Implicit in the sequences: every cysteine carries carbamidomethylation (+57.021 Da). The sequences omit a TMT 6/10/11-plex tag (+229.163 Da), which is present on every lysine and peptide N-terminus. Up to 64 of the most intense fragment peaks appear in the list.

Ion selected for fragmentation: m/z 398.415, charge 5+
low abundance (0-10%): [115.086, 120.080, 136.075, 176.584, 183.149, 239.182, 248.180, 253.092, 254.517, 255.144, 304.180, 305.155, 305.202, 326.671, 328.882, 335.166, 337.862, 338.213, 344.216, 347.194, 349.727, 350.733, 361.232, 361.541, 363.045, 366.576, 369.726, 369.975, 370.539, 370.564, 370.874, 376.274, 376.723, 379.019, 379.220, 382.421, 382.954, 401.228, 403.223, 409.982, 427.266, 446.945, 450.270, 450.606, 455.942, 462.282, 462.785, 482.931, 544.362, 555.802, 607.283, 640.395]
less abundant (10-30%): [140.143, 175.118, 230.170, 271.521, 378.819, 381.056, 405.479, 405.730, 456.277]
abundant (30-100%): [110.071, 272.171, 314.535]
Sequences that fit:
1. RKS(ph)EAPLGSHDPR (0.55)
2. RKSEAPLGS(ph)HDPR (0.35)
Too few site-determining ions to place the modification firmly.
Source protein: 1-phosphatidylinositol 3-phosphate 5-kinase (pikfyve, A0A8M3BCH5) | Protein's organism: Danio rerio
Annotated peaks, assuming the first: 175.118: y1, 272.171: y2, 304.180: b3^3+, 347.194: b4^3+, 555.802: b5^2+, 370.874: b5^3+, 403.223: b6^3+, 255.144: y2-NH3, 640.395: b8-H3PO4^2+, 378.819: p-H3PO4^5+, 607.283: int(PLGSHD), 110.071: Imm-H, 230.170: intact tag, 379.019: p-H3PO4^5+ M+1, 379.220: p-H3PO4^5+ M+2

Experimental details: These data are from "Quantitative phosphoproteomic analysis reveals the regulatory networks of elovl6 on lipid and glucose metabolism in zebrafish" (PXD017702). Sample: Danio rerio. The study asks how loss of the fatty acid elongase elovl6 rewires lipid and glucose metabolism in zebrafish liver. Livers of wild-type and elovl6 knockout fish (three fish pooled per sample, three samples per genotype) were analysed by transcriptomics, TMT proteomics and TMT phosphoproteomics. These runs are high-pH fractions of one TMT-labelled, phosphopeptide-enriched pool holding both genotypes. Sample conditions: material: liver; extract: IMAC phosphopeptide enrichment; tmt mix: wild type and elovl6 knockout livers. Proteins were digested with trypsin. Instrument: Q Exactive Plus (fragmentation by HCD).